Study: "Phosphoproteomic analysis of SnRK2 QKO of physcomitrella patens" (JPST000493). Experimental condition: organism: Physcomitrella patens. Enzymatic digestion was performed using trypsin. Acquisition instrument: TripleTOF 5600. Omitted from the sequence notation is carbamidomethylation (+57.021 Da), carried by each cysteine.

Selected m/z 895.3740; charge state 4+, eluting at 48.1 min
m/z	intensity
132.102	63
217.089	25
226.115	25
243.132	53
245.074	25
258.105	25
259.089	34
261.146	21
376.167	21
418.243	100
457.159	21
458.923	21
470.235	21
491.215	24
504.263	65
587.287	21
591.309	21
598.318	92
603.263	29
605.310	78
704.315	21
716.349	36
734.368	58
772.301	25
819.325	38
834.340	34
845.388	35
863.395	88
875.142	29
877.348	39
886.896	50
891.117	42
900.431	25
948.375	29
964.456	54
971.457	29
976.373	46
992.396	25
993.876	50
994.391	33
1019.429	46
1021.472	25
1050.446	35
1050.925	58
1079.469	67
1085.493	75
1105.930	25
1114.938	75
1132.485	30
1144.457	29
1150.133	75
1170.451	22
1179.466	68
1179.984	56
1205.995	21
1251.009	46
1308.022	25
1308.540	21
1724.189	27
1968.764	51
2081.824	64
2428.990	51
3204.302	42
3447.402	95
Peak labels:
m/z 132.102: y1
m/z 261.146: y2
m/z 376.167: y3
m/z 504.263: y4
m/z 605.310: y5
m/z 734.368: y6
m/z 863.395: y7
m/z 964.456: y8
m/z 1079.469: y9
m/z 993.876: b17^2
m/z 1050.446: b18^2
m/z 1114.938: b19^2
m/z 1179.466: b20^2
m/z 2428.990: b21
m/z 1308.022: b23^2
m/z 3447.402: b30
m/z 1724.189: b30^2
m/z 243.132: y2-H2O
m/z 716.349: y6-H2O
m/z 845.388: y7-H2O
m/z 1132.485: y10-H2O
m/z 1968.764: b17-H2O
m/z 2081.824: b18-H2O
m/z 1105.930: b19-H2O^2
m/z 1170.451: b20-H2O^2
m/z 1205.995: b21-H2O^2
m/z 891.117: parent-NH3^4
m/z 245.074: int(DE)
Interpretation: ESGEYDHNEELDHSDQTLEEAADTEETKDEL (90%)
Modified residues: none | Calculated monoisotopic mass: 3577.4612 Da | Error: +1.6 ppm | Bond coverage: 14 of 30 | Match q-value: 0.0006 | Residues whose order the peaks leave open: E1-T17